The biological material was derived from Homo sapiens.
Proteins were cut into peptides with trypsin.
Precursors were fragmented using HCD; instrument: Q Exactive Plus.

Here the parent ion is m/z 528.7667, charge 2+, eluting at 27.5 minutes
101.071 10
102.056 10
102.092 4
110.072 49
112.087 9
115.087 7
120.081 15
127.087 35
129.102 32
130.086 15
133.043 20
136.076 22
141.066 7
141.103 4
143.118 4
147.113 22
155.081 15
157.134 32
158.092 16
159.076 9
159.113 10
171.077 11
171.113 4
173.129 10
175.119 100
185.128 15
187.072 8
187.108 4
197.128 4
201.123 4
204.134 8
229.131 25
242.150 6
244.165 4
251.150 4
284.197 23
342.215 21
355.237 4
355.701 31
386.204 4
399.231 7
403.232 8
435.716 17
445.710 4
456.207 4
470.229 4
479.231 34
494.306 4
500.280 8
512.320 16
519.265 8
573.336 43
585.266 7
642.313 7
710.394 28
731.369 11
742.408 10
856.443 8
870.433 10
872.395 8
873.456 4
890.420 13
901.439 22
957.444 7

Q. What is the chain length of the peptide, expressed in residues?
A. Length: 9 residues.

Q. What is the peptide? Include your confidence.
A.
1. VSC[Carbamidomethyl]HGLLDR, probability 99%

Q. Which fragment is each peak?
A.
mz,ion
175.119,y1
403.232,y3
573.336,y5
710.394,y6
355.701,y6++
870.433,y7
435.716,y7++
479.231,y8++
187.108,b2
158.092,y1-NH3
386.204,y3-NH3
470.229,y8-H2O++
159.113,a2
284.197,internal-GLL
110.072,imm(H)
112.087,imm(R-NH3)
133.043,imm(C(cam))

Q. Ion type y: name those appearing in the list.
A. y1, y3, y5, y6, y7 and y8.

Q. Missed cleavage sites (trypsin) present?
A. No site was missed.

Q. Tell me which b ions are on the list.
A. b2.

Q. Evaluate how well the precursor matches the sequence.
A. Since the calculated m/z is 528.7664, the error works out to +0.6 ppm.